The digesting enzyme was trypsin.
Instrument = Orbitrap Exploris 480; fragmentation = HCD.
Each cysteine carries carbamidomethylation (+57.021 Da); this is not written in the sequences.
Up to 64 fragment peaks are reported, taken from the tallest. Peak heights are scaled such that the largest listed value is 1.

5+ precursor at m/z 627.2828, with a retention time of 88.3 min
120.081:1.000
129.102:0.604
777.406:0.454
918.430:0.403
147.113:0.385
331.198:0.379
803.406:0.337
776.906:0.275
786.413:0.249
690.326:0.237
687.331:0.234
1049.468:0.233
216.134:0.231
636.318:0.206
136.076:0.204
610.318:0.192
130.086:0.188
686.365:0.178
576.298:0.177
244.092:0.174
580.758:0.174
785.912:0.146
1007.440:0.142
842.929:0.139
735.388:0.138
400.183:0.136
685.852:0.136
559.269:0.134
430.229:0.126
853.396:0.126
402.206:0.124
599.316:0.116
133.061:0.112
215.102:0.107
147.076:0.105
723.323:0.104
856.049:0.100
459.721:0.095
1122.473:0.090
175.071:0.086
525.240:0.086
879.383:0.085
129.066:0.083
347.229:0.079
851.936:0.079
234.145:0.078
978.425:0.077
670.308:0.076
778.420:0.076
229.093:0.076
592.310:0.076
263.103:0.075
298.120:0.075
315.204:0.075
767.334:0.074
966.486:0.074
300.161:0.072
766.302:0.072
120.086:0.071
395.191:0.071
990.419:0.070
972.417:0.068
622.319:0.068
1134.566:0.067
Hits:
1. SKVDEQFDQLERDYSDQMDGFHDSIK: highly likely
Mods: none; Elemental formula: C133H198N36O50S; Calculated mass: 3131.3778 Da; Explained intensity: 50%; Observed mass: 3131.378 Da
Annotation:
147.113 y1
347.229 y3
599.316 y5
300.161 y5²⁺
803.406 y7
402.206 y7²⁺
918.430 y8
459.721 y8²⁺
1049.468 y9
525.240 y9²⁺
216.134 b2
315.204 b3
430.229 b4
559.269 b5
687.331 b6
129.102 y1-H2O
130.086 y1-NH3
580.758 y10-NH3²⁺
670.308 b6-NH3
215.102 internal VD
244.092 internal DQ
263.103 internal FD
120.081 imm F
136.076 imm Y